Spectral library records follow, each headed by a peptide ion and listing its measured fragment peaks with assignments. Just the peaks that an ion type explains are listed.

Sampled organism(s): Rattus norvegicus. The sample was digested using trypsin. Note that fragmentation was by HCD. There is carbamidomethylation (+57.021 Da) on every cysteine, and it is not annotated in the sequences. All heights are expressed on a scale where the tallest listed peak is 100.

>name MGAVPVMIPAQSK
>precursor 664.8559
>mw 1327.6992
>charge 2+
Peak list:
104.054 [5] (immonium M)
147.113 [3] (y1)
169.134 [7] (int VP-CO)
189.069 [19] (b2)
197.129 [9] (int VP)
211.144 [4] (int IP)
228.134 [5] (int GAV)
232.111 [2] (a3)
234.145 [1] (y2)
260.107 [100] (b3)
297.155 [1] (int PAQ)
328.170 [8] (int PVM)
331.180 [40] (a4)
359.175 [16] (b4)
441.254 [6] (int PVMI)
485.774 [30] (y9²⁺)
512.284 [2] (y5-H2O)
530.294 [44] (y5)
535.309 [3] (y10²⁺)
643.374 [7] (y6)
774.416 [15] (y7)
873.482 [5] (y8)
970.540 [83] (y9)
Assignment confidence: firm